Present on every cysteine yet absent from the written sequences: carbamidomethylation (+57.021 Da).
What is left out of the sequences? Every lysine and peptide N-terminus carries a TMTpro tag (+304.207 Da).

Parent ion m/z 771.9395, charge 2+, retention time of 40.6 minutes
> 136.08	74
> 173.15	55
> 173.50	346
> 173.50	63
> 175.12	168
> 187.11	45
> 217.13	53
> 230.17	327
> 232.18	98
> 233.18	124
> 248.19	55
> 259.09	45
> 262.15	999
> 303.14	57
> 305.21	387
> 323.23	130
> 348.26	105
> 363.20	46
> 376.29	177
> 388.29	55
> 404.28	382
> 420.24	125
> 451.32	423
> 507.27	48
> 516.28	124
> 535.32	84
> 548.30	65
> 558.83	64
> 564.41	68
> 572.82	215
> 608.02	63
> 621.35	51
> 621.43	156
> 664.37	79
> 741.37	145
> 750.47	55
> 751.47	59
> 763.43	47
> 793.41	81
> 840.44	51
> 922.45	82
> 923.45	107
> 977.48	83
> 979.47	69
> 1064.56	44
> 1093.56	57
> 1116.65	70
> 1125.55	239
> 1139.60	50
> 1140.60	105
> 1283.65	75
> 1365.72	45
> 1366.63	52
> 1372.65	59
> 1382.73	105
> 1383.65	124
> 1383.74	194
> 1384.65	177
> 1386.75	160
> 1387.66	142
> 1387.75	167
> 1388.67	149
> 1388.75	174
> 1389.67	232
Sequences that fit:
- VMEEEGLK, probability 0.99
Mass error: +1.6 ppm
Intensity explained: 25%
Bonds covered: 7 of 7
Source protein: non-specific serine/threonine protein kinase (Stk38, A0A8I6GKQ3)
Location: 185-192
Neutral mass: 1541.864 Da
Order not shown by the fragments: none
Annotation: 305.21 whole tag; 376.29 a1; 404.28 b1; 451.32 y1; 535.32 b2; 564.41 y2; 621.43 y3; 664.37 b3; 750.47 y4; 763.43 precursor-NH3++; 793.41 b4; 922.45 b5; 979.47 b6; 1139.60 y7

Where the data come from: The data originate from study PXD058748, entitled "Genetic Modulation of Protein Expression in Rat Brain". The sample was taken from Rattus norvegicus. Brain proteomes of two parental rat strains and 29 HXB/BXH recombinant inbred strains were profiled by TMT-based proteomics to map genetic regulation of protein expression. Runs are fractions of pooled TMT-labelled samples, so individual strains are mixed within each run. The sample: material: whole brain. The proteins underwent trypsin digestion. MS/MS on Orbitrap Fusion, fragmentation by HCD.